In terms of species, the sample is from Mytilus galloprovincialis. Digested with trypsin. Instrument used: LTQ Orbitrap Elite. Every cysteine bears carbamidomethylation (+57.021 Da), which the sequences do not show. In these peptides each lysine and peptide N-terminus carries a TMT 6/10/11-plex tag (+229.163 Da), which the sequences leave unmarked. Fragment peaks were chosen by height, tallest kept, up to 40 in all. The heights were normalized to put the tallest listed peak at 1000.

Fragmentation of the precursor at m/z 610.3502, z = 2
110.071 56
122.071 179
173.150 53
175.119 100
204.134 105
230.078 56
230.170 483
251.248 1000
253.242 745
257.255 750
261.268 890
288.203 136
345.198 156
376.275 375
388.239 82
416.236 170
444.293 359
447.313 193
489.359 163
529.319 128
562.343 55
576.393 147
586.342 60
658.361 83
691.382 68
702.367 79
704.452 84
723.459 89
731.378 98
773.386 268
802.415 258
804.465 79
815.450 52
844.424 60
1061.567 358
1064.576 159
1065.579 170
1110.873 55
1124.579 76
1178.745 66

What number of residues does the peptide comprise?
7 residues long.

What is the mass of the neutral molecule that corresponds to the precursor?
Take the m/z, subtract 1.00728, multiply what remains by 2, and you get 1218.686 Da.

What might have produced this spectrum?
DAIEDAK, probability 99%

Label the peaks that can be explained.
[(230.17, "intact tag"), (345.20, "b1"), (376.28, "y1"), (388.24, "a2"), (416.24, "b2"), (447.31, "y2"), (529.32, "b3"), (562.34, "y3"), (658.36, "b4"), (691.38, "y4"), (773.39, "b5"), (804.47, "y5"), (844.42, "b6")]

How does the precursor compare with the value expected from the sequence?
Using the theoretical m/z of 610.3504, one obtains an error of -0.3 ppm.

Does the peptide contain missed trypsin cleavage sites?
It has none.

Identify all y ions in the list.
y1, y2, y3, y4 and y5.